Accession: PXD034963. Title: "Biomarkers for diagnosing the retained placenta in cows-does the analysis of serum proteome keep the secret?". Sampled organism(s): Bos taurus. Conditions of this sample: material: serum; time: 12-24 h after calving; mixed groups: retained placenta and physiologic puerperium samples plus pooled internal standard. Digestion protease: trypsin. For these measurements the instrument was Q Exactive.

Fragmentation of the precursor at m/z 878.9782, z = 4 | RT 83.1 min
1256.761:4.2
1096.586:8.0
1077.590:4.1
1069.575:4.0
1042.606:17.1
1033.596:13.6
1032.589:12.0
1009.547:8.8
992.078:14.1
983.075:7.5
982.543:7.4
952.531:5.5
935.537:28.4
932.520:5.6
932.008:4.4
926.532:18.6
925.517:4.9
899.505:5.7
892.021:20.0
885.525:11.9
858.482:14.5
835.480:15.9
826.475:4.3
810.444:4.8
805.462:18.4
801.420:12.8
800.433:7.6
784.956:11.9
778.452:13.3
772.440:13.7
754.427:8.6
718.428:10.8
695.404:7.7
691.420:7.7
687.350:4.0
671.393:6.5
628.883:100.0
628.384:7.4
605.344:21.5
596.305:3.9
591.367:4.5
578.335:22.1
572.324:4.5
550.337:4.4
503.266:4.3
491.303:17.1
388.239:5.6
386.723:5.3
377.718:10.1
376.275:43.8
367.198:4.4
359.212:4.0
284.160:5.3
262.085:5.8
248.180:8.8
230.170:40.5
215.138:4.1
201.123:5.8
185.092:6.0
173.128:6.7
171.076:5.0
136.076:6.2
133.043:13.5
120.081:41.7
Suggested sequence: [TMT6plex]-ESGPSLVK[TMT6plex]PSQTLSLTC[Carbamidomethyl]TVSGFSLSDK[TMT6plex] (0.90)
PTMs: a TMT 6/10/11-plex tag on the N-terminus, a TMT 6/10/11-plex tag on K8, carbamidomethylation on C17 and a TMT 6/10/11-plex tag on K27
Precursor error: -6.1 ppm
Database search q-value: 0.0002
Peak identities:
- 628.88: b8++
- 376.28: y1+
- 120.08: imm F
- 230.17: tag ion
- 935.54: b14++
- 578.34: y3+
- 892.02: b13++
- 926.53: b14-H2O++
- 1042.61: b16++
- 491.30: y2+
- 835.48: b12++
- 992.08: b15++
- 772.44: a6+
- 1033.60: b16-H2O++
- 133.04: imm C(cam)
- 778.45: y5+
- 784.96: b11++
- 691.42: y4+
- 800.43: b6+
- 983.08: b15-H2O++
- 982.54: y7+
- 173.13: int(SL-CO)
- 185.09: int(PS)
- 201.12: int(SL)
- 262.09: int(TC[Carbamidomethyl])
- 899.51: b7+
- 925.52: y6+
- 826.48: b12-H2O++
- 503.27: b3+
- 1256.76: b8+
- 215.14: int(TL)
- 687.35: b5+
- 359.21: b1+
- 1069.58: y8+